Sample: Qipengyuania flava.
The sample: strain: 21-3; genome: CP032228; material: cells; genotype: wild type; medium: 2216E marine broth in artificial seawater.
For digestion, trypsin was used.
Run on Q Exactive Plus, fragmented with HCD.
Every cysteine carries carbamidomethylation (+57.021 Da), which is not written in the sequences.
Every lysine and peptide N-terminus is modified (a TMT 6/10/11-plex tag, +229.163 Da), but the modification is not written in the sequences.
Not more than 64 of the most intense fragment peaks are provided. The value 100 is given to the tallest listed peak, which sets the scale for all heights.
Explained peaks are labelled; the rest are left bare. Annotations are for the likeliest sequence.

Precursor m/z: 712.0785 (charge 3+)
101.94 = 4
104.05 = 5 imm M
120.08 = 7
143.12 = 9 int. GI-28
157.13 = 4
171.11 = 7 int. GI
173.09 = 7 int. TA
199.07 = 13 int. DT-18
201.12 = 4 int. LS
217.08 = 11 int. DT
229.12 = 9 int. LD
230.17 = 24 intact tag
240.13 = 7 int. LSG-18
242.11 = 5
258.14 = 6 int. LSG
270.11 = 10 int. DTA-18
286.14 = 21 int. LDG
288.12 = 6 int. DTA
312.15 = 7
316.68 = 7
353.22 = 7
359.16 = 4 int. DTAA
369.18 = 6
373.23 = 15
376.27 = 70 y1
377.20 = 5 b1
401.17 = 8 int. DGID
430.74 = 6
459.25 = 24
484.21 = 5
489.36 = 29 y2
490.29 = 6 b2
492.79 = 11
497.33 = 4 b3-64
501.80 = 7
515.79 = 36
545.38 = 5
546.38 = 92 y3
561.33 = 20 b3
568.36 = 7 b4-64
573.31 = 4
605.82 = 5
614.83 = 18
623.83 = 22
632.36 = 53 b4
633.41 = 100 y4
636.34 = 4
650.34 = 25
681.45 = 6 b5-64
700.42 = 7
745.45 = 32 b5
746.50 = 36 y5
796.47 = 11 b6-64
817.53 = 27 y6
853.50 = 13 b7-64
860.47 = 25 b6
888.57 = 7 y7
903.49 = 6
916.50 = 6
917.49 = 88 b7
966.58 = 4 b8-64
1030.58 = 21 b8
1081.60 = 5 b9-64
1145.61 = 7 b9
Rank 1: M(ox)LAALDGIDTAALSGLK
ID confidence: 99%
Mods: oxidation on M1
Formula: C88[13C]8H166N20[15N]2O29S
Calculated mass: 2133.2121 Da
Precursor mass error: +0.7 ppm
Share of listed intensity explained: 77%
Cleavages seen: 16 of 16
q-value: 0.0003
Precursor neutral mass: 2133.214 Da
Order taken from the database: none